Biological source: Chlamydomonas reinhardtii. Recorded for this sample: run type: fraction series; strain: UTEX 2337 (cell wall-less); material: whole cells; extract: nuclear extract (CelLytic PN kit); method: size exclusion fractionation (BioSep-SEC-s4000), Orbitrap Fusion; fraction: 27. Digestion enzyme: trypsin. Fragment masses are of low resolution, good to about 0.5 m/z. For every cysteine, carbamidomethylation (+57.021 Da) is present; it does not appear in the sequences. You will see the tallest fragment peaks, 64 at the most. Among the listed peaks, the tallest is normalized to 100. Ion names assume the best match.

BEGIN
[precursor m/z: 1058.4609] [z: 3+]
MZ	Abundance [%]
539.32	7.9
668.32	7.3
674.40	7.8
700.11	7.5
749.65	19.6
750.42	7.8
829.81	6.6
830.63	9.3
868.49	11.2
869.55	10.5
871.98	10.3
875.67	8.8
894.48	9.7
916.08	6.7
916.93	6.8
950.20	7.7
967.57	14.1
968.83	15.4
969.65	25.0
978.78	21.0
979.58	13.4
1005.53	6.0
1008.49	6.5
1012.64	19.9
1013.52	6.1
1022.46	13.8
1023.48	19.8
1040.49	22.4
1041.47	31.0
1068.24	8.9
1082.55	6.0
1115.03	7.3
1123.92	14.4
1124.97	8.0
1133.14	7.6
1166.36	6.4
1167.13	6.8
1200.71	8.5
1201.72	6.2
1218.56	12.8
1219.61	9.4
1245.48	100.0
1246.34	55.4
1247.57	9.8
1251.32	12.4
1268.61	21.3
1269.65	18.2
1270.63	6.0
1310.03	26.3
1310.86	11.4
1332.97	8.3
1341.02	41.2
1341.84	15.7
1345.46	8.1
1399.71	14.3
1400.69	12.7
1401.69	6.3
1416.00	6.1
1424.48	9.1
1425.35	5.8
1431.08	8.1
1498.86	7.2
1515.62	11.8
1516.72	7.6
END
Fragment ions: 674.40 (y6), 868.49 (y8 +GH), 967.57 (y9 +V), 1082.55 (y10 +D), 1268.61 (y12 +GE), 1399.71 (y13 +M), 1498.86 (y14 +V), 978.78 (y18++), 1431.08 (y25++), 1218.56 (b10), 1515.62 (b13 +PTV), 969.65 (y18-H2O++), 1219.61 (b10 iso1), 1269.65 (y12 iso1), 1400.69 (y13 iso1), 1516.72 (b13 iso1)
Suggested sequence: EAIDEEMERDPTVCVMGEDVGHYGGSYK
Confidence: strong
Precursor mass error: +5.8 ppm | Bonds covered: 10 of 27 | Measured neutral mass: 3172.361 Da | Order not shown by the fragments: E1-I3, D4-D10, P11-V13, G17-E18, G21-H22, Y23-K28